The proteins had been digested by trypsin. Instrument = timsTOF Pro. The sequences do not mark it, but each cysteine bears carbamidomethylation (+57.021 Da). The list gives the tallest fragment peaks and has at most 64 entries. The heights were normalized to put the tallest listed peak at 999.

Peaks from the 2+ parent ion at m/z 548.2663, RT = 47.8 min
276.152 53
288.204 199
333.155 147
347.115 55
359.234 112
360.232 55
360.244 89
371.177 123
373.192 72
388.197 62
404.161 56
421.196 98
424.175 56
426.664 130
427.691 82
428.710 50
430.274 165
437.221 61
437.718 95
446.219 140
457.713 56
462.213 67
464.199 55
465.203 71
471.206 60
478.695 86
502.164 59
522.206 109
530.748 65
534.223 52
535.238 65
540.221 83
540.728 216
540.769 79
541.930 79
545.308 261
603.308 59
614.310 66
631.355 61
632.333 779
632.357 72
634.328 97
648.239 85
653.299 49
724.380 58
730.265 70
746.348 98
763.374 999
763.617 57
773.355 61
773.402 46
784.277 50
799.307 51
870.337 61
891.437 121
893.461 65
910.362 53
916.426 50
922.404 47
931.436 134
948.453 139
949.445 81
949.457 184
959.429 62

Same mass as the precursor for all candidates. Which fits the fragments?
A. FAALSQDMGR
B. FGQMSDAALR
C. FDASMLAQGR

B - FGQMSDAALR.

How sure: 99%
Peak annotations: 288.204 y2 +LR; 359.234 y3 +A; 430.274 y4 +A; 545.308 y5 +D; 632.333 y6 +S; 763.374 y7 +M; 891.437 y8 +Q; 446.219 y8^2; 948.453 y9 +G; 333.155 b3 +FGQ; 464.199 b4 +M; 746.348 y7-NH3; 373.192 y7-H2O^2; 437.221 y8-H2O^2; 931.436 y9-NH3; 648.239 b6-H2O; 404.161 int(GQMS)